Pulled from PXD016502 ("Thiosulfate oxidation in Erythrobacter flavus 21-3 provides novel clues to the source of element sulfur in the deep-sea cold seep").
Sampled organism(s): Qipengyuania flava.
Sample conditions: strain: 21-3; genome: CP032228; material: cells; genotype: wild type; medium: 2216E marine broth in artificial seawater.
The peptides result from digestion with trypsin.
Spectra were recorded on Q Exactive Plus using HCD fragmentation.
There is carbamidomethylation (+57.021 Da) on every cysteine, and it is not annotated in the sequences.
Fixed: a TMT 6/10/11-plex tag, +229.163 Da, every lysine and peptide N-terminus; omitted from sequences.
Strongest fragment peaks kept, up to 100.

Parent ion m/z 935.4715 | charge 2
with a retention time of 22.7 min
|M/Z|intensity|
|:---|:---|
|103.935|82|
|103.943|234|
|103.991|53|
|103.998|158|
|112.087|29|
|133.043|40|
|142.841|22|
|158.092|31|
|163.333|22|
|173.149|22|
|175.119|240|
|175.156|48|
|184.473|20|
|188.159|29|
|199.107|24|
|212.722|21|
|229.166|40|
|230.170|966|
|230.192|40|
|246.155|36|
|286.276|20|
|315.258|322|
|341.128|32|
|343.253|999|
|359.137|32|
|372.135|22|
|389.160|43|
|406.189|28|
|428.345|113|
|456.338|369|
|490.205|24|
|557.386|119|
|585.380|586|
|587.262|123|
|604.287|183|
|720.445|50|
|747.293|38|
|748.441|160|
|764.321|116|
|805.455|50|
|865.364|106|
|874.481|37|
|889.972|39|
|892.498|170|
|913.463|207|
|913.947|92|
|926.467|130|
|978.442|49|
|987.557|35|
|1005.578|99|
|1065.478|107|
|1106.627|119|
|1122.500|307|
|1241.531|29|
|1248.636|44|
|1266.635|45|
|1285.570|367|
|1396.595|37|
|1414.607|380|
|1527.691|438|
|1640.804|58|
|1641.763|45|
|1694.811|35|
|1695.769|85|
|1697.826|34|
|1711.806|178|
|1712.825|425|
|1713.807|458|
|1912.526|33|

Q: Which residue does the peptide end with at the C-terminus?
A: R, arginine.

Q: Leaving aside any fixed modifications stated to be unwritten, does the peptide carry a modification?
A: The answer is no.

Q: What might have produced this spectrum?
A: LIEYGSLTCPTCAR (99%)

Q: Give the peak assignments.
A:
ion	m/z
Imm-R-NH3	112.087
Imm-C(cam)	133.043
y1-NH3	158.092
y1	175.119
int(PT)	199.107
intact tag	230.170
y2	246.155
a1	315.258
int(TCP-H2O)	341.128
b1	343.253
int(TCP)	359.137
y3-NH3	389.160
y3	406.189
a2	428.345
b2	456.338
y4-NH3	490.205
a3	557.386
b3	585.380
y5-NH3	587.262
y5	604.287
a4	720.445
y6-NH3	747.293
b4	748.441
y6	764.321
b5	805.455
y7	865.364
b6-H2O	874.481
b6	892.498
prec-H2O^2	926.467
y8	978.442
b7-H2O	987.557
b7	1005.578
y9	1065.478
b8	1106.627
y10	1122.500
b9-H2O	1248.636
y11	1285.570
y12-H2O	1396.595
y12	1414.607
y13	1527.691